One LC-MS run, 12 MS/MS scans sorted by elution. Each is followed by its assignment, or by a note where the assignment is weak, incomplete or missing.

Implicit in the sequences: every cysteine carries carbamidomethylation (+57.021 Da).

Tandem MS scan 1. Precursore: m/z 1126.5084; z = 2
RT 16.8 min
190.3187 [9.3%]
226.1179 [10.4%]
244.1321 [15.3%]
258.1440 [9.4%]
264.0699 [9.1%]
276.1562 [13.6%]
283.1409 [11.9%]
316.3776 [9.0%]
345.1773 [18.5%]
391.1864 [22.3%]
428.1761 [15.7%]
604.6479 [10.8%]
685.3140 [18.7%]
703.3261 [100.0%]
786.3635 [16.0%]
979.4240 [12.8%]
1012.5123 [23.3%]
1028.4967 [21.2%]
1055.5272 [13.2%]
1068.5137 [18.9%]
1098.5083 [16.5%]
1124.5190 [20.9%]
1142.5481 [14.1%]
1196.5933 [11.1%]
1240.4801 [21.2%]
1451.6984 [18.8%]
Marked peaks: y7 703.33 | b9 1012.51 | y3 391.19 | b14-H3PO4 1451.70 | y7-H2O 685.31 | b3 345.18 | y8-H3PO4 786.36 | PSGAD internal 428.18 | b2 244.13 | y12-H3PO4 1142.55 | y2 276.16 | b11 1196.59 | b2-H2O 226.12 | y2-H2O 258.14
ID: DKTPVQSQQPSATT[+79.9663]PSGADEK
Certainty: 0.85
Runners-up: something unlisted (prob. 0.15)
Bonds covered: 7 of 20

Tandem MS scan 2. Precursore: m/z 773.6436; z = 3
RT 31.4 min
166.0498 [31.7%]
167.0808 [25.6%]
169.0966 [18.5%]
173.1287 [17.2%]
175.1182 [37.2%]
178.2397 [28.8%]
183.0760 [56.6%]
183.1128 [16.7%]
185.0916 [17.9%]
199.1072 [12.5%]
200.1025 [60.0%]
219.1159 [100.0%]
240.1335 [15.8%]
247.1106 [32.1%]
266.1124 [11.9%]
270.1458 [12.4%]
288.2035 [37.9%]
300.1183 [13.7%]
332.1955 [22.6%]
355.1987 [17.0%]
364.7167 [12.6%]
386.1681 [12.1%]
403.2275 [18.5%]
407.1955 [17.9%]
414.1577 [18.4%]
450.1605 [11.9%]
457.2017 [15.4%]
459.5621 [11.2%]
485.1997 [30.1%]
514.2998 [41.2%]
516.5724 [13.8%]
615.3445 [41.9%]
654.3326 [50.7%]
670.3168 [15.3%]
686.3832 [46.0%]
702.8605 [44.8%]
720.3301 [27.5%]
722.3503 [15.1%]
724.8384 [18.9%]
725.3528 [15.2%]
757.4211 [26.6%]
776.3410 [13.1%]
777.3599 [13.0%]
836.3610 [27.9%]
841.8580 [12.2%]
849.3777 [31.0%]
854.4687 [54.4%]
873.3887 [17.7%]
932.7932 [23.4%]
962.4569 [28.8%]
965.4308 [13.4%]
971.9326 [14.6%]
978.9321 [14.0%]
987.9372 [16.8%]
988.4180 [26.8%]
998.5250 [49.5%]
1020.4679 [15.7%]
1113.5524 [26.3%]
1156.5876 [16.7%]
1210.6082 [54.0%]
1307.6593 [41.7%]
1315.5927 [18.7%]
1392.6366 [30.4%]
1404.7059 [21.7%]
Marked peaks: a2 219.12 | b2 247.11 | y8 849.38 | y9 962.46 | y16-H3PO4++ 836.36 | y7 720.33 | y3 332.20 | y12 1315.59 | y4 403.23 | b2-CH4SO 183.11 | b3-CH4SO 270.15
ID: M[+15.9949]VSSEGS[+79.9663]TESEHLEGMEAGQK
Certainty: 0.45
Runners-up: M[+15.9949]VSSEGST[+79.9663]ESEHLEGMEAGQK (prob. 0.20); M[+15.9949]VSS[+79.9663]EGSTESEHLEGMEAGQK (prob. 0.10); M[+15.9949]VS[+79.9663]SEGSTESEHLEGMEAGQK (prob. 0.05); something unlisted (prob. 0.20)
Same sequence; the site is what is uncertain.

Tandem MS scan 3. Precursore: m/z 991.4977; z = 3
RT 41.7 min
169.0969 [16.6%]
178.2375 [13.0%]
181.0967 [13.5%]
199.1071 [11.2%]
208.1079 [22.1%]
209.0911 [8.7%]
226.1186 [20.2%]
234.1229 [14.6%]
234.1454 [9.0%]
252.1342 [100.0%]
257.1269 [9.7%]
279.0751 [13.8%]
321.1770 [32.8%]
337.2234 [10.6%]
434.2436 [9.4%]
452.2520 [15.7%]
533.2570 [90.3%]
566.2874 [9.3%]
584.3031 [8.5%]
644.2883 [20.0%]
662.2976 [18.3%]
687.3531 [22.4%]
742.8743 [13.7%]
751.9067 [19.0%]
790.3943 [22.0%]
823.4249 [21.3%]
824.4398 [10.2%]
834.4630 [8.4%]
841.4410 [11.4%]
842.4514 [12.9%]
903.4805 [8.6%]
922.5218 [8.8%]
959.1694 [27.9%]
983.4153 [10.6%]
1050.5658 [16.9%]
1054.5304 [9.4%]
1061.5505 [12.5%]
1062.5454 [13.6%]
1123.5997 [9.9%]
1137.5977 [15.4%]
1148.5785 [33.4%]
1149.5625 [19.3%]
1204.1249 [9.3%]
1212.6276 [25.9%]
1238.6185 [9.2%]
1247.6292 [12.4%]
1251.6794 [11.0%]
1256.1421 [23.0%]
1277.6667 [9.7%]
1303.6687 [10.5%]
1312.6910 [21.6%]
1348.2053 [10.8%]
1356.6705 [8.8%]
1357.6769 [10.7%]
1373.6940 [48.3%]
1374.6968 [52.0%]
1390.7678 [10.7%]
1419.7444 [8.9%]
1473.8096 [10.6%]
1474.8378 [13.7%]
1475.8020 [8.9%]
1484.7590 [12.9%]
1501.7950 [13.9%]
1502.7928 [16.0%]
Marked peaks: b3-H3PO4 252.13 | y5 533.26 | y13 isotope 1374.70 | y13 1373.69 | y11 1148.58 | y3 321.18 | y13++ 687.35 | y7 790.39 | PQ internal 226.12 | y6-H2O 644.29 | y6 662.30 | PA internal 169.10 | b5-H3PO4 452.25 | b2 279.08 | y14-NH3++ 742.87 | y10 isotope 1062.55 | b2-H3PO4 181.10 | y10 1061.55 | y13-NH3 isotope 1357.68 | y24-NH3++ 1303.67 | b24-H3PO4++ 1277.67 | QQ internal 257.13 | y11-NH3++ 566.29 | y2 234.15 | y13-NH3 1356.67 | y8 903.48 | PQSGTL internal 584.30
ID: T[+79.9663]PALSPQRPLTTQQPQSGTLKEPDSSK
Certainty: 0.55
Runners-up: TPALS[+79.9663]PQRPLTTQQPQSGTLKEPDSSK (prob. 0.25); something unlisted (prob. 0.20)
Same sequence; the site is what is uncertain.

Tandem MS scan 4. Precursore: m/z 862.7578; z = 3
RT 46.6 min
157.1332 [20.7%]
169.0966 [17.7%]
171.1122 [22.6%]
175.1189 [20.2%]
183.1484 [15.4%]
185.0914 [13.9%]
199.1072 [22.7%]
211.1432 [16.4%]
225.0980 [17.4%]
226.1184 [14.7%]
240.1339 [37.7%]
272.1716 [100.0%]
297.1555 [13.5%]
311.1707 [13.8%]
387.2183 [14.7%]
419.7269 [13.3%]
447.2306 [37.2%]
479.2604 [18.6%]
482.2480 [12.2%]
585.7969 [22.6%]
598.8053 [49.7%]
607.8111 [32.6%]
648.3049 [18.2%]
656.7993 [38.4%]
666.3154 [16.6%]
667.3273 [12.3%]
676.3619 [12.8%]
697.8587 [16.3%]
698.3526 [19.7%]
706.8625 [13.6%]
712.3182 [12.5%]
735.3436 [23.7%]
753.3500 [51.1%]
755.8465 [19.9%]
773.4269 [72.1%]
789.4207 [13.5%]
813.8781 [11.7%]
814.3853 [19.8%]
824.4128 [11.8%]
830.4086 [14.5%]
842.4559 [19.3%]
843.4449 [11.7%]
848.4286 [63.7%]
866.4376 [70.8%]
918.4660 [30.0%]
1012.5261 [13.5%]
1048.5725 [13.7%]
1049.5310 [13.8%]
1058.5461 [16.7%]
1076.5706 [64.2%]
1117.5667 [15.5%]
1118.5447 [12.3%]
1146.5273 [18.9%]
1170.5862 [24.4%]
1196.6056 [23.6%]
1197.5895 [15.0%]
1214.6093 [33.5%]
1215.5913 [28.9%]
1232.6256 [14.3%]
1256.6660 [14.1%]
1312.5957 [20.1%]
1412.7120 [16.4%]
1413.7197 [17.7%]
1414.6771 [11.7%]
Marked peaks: y7 773.43 | b8 866.44 | b10 1076.57 | b8-H2O 848.43 | b7 753.35 | y12++ 656.80 | y4 447.23 | y12-H3PO4 1214.61 | y12-H3PO4++ 607.81 | b7-H2O 735.34 | PT internal 199.11 | PT-CO internal 171.11 | a2 157.13 | y1 175.12 | y12 1312.60 | y14++ 755.85 | y8-H3PO4 842.46 | b6-H2O 648.30 | y14-H3PO4 isotope 1413.72 | SH internal 225.10 | b6 666.32 | LP internal 211.14 | y14-H3PO4 1412.71 | y11-H3PO4 1117.57 | LP-CO internal 183.15 | y7++ 387.22 | b12-H2O 1256.67 | PS internal 185.09 | a10 1048.57 | y14-H3PO4++ 706.86 | b9++ 482.25
ID: ALEQSHSLPLPTPSSTS[+79.9663]PTKGNTR
Certainty: 0.90
Runners-up: ALEQSHSLPLPTPSS[+79.9663]TSPTKGNTR (prob. 0.05)
Same sequence; the site is what is uncertain.
Bonds covered: 9 of 23

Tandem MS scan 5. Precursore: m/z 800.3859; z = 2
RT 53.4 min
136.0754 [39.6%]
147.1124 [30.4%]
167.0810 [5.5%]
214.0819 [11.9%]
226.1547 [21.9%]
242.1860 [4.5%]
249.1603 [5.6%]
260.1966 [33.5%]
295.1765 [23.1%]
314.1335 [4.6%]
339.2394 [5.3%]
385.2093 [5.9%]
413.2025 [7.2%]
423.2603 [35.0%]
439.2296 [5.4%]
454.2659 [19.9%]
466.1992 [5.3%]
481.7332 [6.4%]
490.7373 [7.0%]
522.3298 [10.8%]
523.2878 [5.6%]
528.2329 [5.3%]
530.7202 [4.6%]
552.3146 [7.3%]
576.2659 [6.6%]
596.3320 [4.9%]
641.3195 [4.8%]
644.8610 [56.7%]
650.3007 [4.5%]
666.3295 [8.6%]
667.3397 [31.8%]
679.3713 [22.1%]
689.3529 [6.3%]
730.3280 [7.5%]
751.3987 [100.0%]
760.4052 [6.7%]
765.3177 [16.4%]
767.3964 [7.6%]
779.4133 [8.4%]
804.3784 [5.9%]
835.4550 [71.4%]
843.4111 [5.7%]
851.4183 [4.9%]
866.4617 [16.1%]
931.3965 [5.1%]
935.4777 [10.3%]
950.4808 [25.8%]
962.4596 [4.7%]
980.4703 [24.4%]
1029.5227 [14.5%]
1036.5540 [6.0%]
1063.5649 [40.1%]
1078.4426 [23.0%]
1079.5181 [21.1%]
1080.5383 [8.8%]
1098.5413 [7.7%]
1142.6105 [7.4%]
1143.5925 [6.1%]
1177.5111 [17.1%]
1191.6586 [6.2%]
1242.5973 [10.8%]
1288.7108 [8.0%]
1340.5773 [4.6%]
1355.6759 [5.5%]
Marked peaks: parent-H3PO4++ 751.40 | y7 835.46 | y11++ 644.86 | y9 1063.56 | imm Y 136.08 | y3 423.26 | y2 260.20 | b7-H3PO4 667.34 | y1 147.11 | y8 950.48 | b10-H3PO4 980.47 | b10 1078.44 | y12-H3PO4++ 679.37 | PK internal 226.15 | PKLD internal 454.27 | b11 1177.51 | b7 765.32 | b3-H3PO4 214.08 | y4 522.33 | b12-H3PO4 1242.60 | y11 1288.71 | b6-H3PO4 552.31 | LDPS internal 413.20 | b10-H3PO4++ 490.74 | PSEVY internal 576.27 | PSEVYL internal 689.35 | y10 1191.66 | b13-H3PO4 1355.68 | b5-H3PO4 439.23 | b9-H2O++ 466.20 | PKL internal 339.24 | b9-H2O 931.40 | b9-H3PO4 851.42 | y10++ 596.33 | b10-H2O++ 530.72 | PSE internal 314.13 | b12 1340.58 | y2-H2O 242.19
ID: SGS[+79.9663]PKLDPSEVYLK
Certainty: 0.98
Bonds covered: 9 of 13

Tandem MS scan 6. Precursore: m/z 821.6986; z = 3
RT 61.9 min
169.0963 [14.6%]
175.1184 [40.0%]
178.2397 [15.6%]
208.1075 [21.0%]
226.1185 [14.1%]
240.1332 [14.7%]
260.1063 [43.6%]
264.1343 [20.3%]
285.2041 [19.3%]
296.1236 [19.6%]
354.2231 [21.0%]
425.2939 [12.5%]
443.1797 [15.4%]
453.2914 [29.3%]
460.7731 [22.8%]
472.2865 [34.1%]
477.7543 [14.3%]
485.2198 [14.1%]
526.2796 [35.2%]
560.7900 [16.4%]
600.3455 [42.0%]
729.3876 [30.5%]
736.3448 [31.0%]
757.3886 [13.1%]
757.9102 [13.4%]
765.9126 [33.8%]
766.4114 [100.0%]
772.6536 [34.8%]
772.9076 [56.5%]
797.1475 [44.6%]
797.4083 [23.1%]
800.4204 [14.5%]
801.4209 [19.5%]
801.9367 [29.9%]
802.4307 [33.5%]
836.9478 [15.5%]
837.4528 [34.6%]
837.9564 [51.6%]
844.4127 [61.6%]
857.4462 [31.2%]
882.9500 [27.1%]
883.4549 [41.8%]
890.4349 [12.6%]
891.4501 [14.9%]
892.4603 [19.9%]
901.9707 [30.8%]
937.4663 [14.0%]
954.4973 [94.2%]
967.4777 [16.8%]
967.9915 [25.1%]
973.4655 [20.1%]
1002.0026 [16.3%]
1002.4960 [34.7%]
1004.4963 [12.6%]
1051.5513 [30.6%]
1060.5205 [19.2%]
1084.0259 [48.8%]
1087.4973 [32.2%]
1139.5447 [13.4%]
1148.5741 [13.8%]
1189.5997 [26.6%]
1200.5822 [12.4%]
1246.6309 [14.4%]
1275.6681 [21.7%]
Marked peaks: y10 954.50 | b2 260.11 | y6 600.35 | y1 175.12 | y11++ 526.28 | y4 472.29 | y9 857.45 | b8-H3PO4 736.34 | y11 1051.55 | y7 729.39 | b12-H3PO4 1060.52 | y12-H3PO4++ 560.79 | y8 800.42 | y10++ 477.75 | PGA internal 226.12 | b5-H3PO4 485.22 | y10-NH3 937.47
ID: VCVGS[+79.9663]PPGPGLGSS[+79.9663]PPGAEGAPSLR
Certainty: 0.90
Runners-up: VCVGS[+79.9663]PPGPGLGS[+79.9663]SPPGAEGAPSLR (prob. 0.05)
Same sequence; the site is what is uncertain.
Bonds covered: 9 of 24

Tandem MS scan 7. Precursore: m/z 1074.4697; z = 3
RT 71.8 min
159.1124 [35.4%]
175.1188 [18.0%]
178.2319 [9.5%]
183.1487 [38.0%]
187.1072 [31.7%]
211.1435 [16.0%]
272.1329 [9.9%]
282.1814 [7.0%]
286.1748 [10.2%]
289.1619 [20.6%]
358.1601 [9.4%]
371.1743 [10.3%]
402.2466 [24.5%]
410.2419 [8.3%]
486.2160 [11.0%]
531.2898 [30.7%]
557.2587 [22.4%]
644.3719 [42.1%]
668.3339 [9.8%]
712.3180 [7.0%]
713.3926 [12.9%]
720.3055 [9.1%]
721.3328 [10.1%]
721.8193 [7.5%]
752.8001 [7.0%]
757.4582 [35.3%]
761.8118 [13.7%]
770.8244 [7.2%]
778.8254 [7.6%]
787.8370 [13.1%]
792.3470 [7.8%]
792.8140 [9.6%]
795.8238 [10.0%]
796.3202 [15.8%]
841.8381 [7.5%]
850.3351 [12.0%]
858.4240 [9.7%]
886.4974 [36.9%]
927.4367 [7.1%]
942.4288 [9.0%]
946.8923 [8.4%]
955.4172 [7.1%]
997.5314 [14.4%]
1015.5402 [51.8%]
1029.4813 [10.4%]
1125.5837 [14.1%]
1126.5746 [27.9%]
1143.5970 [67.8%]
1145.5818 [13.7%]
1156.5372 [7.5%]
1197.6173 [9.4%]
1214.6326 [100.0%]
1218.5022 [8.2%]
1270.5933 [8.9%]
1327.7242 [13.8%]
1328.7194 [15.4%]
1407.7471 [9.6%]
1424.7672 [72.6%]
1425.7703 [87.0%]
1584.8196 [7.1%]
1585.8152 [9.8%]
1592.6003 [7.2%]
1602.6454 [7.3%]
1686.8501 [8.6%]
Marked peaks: y10 1214.63 | y12 isotope 1425.77 | y12 1424.77 | y9 1143.60 | y8 1015.54 | y5 644.37 | PL-CO internal 183.15 | y7 886.50 | a2 159.11 | y6 757.46 | b2 187.11 | y4 531.29 | y9-NH3 1126.57 | y3 402.25 | y2 289.16 | y1 175.12 | PL internal 211.14 | y11 isotope 1328.72 | y8-H2O 997.53 | y9-H2O 1125.58 | y11 1327.72 | b15-H3PO4++ 850.34 | CPL internal 371.17 | b3 286.17 | y2-NH3 272.13 | y13 isotope 1585.82 | b8 858.42 | y12-NH3 1407.75 | y10-NH3 1197.62 | PLAQ internal 410.24 | b11-H3PO4 1156.54 | y13 1584.82 | b9-H3PO4 927.44 | PLA internal 282.18
ID: SVVNSPHHS[+79.9663]TQS[+79.9663]DTCPLAQEEILEINR
Certainty: 0.25
Runners-up: SVVNS[+79.9663]PHHSTQS[+79.9663]DTCPLAQEEILEINR (prob. 0.25); SVVNS[+79.9663]PHHST[+79.9663]QSDTCPLAQEEILEINR (prob. 0.10); SVVNSPHHS[+79.9663]T[+79.9663]QSDTCPLAQEEILEINR (prob. 0.10); something unlisted (prob. 0.30)
Same sequence; the site is what is uncertain.

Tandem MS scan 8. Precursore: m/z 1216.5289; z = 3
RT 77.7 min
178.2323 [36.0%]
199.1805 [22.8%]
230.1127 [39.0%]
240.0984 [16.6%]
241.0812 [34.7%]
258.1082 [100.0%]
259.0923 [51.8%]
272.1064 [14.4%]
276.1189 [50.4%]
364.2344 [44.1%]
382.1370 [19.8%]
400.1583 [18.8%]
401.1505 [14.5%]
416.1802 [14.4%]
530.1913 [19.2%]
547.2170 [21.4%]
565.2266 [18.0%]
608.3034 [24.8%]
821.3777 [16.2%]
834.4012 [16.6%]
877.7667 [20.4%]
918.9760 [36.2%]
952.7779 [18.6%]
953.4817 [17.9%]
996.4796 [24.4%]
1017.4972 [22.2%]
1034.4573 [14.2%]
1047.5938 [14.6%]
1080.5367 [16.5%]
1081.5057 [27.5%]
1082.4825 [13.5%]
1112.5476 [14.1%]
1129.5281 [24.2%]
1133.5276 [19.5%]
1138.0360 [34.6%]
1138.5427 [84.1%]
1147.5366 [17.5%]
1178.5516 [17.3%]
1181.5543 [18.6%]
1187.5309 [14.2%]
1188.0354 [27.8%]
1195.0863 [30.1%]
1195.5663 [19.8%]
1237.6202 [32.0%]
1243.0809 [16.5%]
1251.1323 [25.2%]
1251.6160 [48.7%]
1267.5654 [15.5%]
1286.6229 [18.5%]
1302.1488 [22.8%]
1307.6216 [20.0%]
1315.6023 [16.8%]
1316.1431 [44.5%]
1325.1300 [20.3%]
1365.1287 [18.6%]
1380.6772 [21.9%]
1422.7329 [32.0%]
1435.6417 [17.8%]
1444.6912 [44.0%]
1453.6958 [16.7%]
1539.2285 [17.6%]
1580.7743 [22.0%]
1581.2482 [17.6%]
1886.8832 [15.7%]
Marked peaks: y2-H2O 258.11 | y2-NH3 259.09 | y2 276.12 | b3 364.23 | b12 1422.73 | b5 608.30 | a2 199.18 | b17-H3PO4++ 1017.50 | y5-H2O 547.22 | HED internal 382.14 | y5 565.23 | b9 1047.59 | y4-H2O 416.18
ID: LIHEDGIIRPYDRQES[+79.9663]EGS[+79.9663]DLLEQEMGTQE
Certainty: 0.85
Runners-up: something unlisted (prob. 0.15)
Bonds covered: 6 of 29

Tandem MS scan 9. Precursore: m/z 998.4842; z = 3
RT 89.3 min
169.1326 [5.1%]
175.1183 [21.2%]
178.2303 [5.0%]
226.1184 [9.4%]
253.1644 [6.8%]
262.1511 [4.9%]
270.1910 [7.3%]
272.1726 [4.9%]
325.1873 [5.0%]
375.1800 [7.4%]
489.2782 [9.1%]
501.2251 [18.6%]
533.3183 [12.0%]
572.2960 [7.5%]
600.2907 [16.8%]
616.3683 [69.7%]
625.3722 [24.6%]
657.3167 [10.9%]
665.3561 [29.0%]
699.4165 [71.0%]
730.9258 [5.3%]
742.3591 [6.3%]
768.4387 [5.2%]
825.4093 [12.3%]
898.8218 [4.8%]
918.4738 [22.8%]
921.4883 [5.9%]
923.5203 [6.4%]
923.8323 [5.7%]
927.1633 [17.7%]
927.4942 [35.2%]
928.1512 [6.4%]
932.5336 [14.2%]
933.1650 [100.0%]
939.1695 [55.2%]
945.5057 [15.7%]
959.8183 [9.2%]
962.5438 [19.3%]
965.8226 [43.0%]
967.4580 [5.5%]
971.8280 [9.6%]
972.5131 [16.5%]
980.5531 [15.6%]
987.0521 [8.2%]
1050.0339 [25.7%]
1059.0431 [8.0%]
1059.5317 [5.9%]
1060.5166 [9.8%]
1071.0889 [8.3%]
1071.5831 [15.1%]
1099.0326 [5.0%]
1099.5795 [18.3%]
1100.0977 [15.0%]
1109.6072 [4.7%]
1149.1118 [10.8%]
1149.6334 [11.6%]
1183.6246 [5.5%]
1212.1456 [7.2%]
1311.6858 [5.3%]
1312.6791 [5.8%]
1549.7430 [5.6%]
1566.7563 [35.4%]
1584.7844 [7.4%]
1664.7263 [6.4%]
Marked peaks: y6 699.42 | y11-H3PO4++ 616.37 | parent-H3PO4+++ 965.82 | b16-H3PO4 1566.76 | y11++ 665.36 | b18-H3PO4++ 918.47 | y1 175.12 | y9-H3PO4 962.54 | b5-H3PO4 501.23 | b6-H3PO4 600.29 | y20-H3PO4++ isotope 1071.58 | b9-H3PO4 825.41 | b7-H3PO4 657.32 | y9 1060.52 | GPA internal 226.12 | y4 489.28 | y20-H3PO4++ 1071.09 | y18-H3PO4++ 987.05 | b3 375.18 | LR internal 270.19 | b16 1664.73 | y11-NH3 1312.68 | b18++ 967.46 | y11-H2O 1311.69 | y7-H3PO4 768.44 | b21-H3PO4++ 1099.03 | PIN internal 325.19 | y2 262.15
ID: MSRGS[+79.9663]VGPAPSLSELDLRPPS[+79.9663]PINLSR
Certainty: 0.80
Runners-up: MS[+79.9663]RGSVGPAPSLSELDLRPPS[+79.9663]PINLSR (prob. 0.05)
Same sequence; the site is what is uncertain.

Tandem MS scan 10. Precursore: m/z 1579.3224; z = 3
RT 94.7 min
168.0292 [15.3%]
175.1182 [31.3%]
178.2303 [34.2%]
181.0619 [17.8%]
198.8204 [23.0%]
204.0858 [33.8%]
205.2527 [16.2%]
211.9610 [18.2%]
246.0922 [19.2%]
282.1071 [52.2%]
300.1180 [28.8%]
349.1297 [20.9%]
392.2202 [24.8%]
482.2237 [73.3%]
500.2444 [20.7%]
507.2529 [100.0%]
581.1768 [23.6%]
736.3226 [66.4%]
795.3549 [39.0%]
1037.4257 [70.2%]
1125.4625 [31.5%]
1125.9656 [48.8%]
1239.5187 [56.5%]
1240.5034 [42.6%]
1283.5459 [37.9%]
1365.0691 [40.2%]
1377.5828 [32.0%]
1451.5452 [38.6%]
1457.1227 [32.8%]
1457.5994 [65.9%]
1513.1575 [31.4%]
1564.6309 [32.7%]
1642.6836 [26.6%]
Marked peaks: y5 507.25 | y9 1037.43 | y7 736.32 | y21++ 1239.52 | y19++ isotope 1125.97 | y13 1451.55 | y25++ 1457.12 | y14 1564.63 | y19++ 1125.46 | y1 175.12 | b3-H3PO4 300.12
ID: [+42.0106]-S[+79.9663]STLS[+79.9663]PTDFDSLEIQGQYSDINNRWDLPDSDWDNDSSSAR
Certainty: 0.25
Runners-up: [+42.0106]-SS[+79.9663]TLS[+79.9663]PTDFDSLEIQGQYSDINNRWDLPDSDWDNDSSSAR (prob. 0.10); [+42.0106]-SSTLS[+79.9663]PTDFDS[+79.9663]LEIQGQYSDINNRWDLPDSDWDNDSSSAR (prob. 0.10); [+42.0106]-SST[+79.9663]LS[+79.9663]PTDFDSLEIQGQYSDINNRWDLPDSDWDNDSSSAR (prob. 0.10); something unlisted (prob. 0.45)
Same sequence; the site is what is uncertain.

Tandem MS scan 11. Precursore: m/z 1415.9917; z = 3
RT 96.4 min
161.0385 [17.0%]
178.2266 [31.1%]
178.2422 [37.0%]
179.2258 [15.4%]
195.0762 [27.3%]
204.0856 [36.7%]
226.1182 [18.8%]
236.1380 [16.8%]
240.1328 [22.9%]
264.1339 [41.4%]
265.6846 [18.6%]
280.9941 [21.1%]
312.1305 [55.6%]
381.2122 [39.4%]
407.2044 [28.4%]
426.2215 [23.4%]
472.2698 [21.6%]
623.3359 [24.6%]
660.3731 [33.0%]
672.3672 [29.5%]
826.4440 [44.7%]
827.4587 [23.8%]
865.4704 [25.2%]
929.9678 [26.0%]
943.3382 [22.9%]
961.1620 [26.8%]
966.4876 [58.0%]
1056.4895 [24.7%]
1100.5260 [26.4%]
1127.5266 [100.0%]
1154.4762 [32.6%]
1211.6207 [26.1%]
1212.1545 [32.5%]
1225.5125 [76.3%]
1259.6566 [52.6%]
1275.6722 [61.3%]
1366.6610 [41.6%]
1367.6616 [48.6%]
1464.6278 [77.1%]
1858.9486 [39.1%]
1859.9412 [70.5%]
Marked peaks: b11-H3PO4 1127.53 | b14 1464.63 | b11 1225.51 | y17 isotope 1859.94 | y11 1275.67 | y8 966.49 | y24++ 1259.66 | b14-H3PO4 isotope 1367.66 | b14-H3PO4 1366.66 | y3 381.21 | y17 1858.95 | b10 1154.48 | b6 672.37 | y17++ 929.97 | b10-H3PO4 1056.49 | y5 623.34 | y7++ 426.22 | AAP internal 240.13
ID: SLLRSDS[+79.9663]DEAAPAAPS[+79.9663]PPPSPLAPSPSTNPLVDVELESFK
Certainty: 0.70
Runners-up: SLLRSDS[+79.9663]DEAAPAAPSPPPS[+79.9663]PLAPSPSTNPLVDVELESFK (prob. 0.10); something unlisted (prob. 0.20)
Same sequence; the site is what is uncertain.

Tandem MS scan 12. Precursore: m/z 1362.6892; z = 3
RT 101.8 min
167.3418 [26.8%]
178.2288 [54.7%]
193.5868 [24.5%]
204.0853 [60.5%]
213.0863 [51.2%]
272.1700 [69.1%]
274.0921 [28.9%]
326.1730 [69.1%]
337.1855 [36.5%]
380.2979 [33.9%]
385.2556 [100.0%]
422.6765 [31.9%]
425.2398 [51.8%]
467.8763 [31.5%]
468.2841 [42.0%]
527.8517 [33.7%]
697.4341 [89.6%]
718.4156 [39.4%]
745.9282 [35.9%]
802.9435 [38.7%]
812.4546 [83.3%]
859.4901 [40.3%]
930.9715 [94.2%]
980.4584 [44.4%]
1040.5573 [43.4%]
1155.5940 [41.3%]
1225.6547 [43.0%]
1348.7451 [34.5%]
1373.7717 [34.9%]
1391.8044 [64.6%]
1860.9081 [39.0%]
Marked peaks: y3 385.26 | y6 697.43 | y7 812.45 | y2 272.17 | b13 1391.80 | PDIV internal 425.24 | PD internal 213.09 | y17-NH3++ 980.46 | y9 1040.56 | b5 468.28 | y10 1155.59 | b7 718.42 | b4-H2O 337.19 | b13-H2O 1373.77
ID: SAPVLIHTSKPFLPDIVLT[+79.9663]PLSDELS[+79.9663]DIDDAQILPR
Certainty: 0.35
Runners-up: SAPVLIHTSKPFLPDIVLT[+79.9663]PLS[+79.9663]DELSDIDDAQILPR (prob. 0.30); SAPVLIHTSKPFLPDIVLTPLS[+79.9663]DELS[+79.9663]DIDDAQILPR (prob. 0.15); something unlisted (prob. 0.20)
Same sequence; the site is what is uncertain.

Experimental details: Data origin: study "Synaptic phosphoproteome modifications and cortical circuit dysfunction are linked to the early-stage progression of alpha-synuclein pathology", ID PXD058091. Organism(s): Mus musculus. Mice were injected in the cortex or striatum with mouse alpha-synuclein preformed fibrils (PFFs) or monomeric alpha-synuclein as control to model early synucleinopathy. Phosphoproteomics of sensorimotor cortex homogenates 3 months post-injection compares PFF- versus monomer-injected animals for each injection site. Enzyme used for proteolysis: trypsin. Spectra were recorded on Orbitrap Fusion Lumos using HCD fragmentation.